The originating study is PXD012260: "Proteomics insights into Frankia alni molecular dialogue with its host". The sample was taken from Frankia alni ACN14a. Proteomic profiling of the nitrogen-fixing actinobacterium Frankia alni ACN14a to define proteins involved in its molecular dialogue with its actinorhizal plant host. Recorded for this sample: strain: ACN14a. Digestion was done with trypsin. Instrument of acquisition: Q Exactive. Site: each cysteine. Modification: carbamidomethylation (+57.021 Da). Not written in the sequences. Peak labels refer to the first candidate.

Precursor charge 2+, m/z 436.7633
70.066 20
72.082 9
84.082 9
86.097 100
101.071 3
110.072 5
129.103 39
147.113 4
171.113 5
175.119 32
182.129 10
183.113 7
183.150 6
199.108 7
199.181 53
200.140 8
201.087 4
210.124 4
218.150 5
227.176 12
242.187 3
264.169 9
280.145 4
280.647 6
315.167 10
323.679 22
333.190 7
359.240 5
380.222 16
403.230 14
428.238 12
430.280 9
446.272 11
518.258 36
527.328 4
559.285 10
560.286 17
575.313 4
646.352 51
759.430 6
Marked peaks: 175.12 y1 +R | 403.23 y3 +LD | 518.26 y4 +D | 646.35 y5 +K | 323.68 y5^2 | 759.43 y6 +L | 380.22 y6^2 | 227.18 b2 +IL | 315.17 y5-17^2 | 199.18 a2 | 242.19 int(LK) | 84.08 K-17 immonium | 86.10 L/I immonium
Possible identities:
1) ILKDLDR [99%]
Mods: none; Elemental formula: C38H69N11O12; Theoretical neutral mass: 871.5127 Da; Precursor mass error: -0.8 ppm; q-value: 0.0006; Protein match: tRNA(Ile)-lysidine synthase (hpt, Q0RBH6); Position in protein: 528-534; Taxon: Frankia alni; Residues the ladder does not order: L5-D6